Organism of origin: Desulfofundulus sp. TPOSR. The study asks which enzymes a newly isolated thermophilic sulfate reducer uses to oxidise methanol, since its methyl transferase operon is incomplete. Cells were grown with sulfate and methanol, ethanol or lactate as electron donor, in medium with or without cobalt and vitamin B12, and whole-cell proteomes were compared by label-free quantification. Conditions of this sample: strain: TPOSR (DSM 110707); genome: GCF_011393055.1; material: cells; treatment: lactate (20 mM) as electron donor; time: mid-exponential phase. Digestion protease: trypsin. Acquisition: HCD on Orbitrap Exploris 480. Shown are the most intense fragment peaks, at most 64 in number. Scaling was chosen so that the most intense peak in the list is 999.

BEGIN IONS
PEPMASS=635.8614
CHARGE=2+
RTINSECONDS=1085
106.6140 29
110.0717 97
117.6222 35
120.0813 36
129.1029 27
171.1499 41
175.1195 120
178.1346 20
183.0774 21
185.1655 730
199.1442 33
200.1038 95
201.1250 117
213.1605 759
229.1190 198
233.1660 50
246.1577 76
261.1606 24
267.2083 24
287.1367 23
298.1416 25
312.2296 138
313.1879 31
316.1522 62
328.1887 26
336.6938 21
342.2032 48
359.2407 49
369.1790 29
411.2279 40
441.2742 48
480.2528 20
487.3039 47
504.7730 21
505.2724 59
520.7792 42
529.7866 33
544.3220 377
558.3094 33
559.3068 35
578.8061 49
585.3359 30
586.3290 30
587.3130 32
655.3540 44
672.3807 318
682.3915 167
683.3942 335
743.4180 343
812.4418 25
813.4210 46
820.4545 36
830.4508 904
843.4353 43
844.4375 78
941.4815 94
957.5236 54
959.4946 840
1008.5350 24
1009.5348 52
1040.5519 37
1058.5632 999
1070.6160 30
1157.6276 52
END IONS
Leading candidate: LVVESAQGQLAR
Confidence: 99%
Chemical formula: C54H95N17O18 | Calculated mass: 1269.7041 Da | Mass error: +3.3 ppm | Explained intensity: 81% | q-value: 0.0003 | Specificity: one end was not made by the enzyme | Residues whose order the peaks leave open: none
Peak identities:
* 171.1499 = VV-CO internal
* 175.1195 = y1
* 185.1655 = a2
* 199.1442 = VV internal
* 200.1038 = AQ internal
* 201.1250 = VE-CO internal
* 213.1605 = b2
* 229.1190 = VE internal
* 246.1577 = y2
* 287.1367 = SAQ internal
* 298.1416 = VES-H2O internal
* 312.2296 = b3
* 313.1879 = QLA internal
* 316.1522 = VES internal
* 328.1887 = VVE internal
* 336.6938 = y6^2
* 359.2407 = y3
* 441.2742 = b4
* 480.2528 = y9^2
* 487.3039 = y4
* 520.7792 = y10-H2O^2
* 529.7866 = y10^2
* 544.3220 = y5
* 655.3540 = y6-NH3
* 672.3807 = y6
* 743.4180 = y7
* 812.4418 = y8-H2O
* 813.4210 = y8-NH3
* 830.4508 = y8
* 941.4815 = y9-H2O
* 959.4946 = y9
* 1008.5350 = b10-NH3
* 1040.5519 = y10-H2O
* 1058.5632 = y10
* 1157.6276 = y11